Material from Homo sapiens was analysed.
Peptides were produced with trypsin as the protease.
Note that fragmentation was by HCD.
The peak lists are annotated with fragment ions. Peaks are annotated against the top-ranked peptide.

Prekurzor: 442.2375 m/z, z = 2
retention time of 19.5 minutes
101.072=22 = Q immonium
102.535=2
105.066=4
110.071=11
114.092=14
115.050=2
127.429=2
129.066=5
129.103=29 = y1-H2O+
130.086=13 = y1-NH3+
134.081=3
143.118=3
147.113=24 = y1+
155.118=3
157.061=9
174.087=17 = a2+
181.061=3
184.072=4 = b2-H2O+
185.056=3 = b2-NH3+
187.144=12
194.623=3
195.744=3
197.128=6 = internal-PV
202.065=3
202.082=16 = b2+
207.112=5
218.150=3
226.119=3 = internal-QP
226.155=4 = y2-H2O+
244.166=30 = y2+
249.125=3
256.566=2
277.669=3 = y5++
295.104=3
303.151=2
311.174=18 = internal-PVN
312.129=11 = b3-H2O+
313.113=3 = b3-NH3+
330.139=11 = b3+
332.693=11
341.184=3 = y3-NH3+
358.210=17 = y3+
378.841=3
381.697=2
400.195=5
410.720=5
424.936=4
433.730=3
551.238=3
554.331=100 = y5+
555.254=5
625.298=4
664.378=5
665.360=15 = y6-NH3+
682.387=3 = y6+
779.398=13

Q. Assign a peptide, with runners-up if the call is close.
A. NSQPVNPK 0.99